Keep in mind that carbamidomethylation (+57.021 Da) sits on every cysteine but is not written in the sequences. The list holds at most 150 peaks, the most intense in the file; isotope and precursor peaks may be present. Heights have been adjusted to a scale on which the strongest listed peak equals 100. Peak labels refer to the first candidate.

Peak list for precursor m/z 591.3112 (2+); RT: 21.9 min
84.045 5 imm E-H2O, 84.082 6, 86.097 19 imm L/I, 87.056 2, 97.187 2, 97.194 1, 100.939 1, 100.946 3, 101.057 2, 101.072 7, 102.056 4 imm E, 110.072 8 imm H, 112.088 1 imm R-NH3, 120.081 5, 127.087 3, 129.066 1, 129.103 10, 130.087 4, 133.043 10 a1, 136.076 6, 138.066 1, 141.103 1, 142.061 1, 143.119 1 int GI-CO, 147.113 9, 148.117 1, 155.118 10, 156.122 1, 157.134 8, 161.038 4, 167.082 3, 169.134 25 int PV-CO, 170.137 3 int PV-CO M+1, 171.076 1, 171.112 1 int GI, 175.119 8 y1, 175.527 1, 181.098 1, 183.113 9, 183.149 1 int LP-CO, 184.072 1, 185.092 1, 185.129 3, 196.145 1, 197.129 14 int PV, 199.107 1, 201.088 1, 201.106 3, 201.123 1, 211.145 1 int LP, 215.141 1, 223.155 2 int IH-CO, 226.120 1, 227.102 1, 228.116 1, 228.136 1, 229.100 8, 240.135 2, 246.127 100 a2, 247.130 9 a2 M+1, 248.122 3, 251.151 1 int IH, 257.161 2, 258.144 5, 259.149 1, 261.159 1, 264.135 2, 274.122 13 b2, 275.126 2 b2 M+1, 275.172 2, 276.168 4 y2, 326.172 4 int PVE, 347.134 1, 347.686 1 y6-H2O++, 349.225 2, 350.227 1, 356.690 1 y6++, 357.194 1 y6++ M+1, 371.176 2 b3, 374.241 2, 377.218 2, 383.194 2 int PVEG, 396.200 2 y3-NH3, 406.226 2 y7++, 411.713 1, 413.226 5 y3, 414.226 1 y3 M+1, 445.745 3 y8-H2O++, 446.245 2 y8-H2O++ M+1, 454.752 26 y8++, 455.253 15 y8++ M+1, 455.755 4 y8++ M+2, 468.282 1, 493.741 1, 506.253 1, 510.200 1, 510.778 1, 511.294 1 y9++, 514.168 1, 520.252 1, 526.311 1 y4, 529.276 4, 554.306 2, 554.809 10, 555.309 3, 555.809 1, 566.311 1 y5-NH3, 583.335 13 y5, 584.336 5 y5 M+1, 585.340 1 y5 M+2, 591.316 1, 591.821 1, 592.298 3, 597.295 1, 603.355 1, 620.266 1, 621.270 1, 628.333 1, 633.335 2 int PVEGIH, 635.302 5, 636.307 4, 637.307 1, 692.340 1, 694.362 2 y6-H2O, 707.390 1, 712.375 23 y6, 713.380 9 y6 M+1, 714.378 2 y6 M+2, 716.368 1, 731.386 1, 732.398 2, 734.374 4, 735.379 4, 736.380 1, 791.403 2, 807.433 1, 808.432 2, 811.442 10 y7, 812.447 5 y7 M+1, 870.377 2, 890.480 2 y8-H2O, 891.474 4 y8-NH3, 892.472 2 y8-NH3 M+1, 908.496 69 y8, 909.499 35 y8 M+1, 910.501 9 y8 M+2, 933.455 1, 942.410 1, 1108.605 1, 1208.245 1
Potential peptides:
1) CLPVEGIHTR - secure
Molecular formula: C50H84N16O15S
Calculated monoisotopic mass: 1180.6023 Da
From protein: Apolipophorins (Q9U943)
Neutral mass: 1180.608 Da

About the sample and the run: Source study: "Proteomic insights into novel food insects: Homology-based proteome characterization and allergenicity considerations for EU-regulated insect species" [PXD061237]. Six edible insect species were profiled by nanoflow LC-MS/MS to build homology-based protein databases and detect allergens. The design compares species rather than treatments. Sample details: material: dried whole insect powder. The proteins were cleaved with trypsin. The mass spectrometer was Q Exactive HF.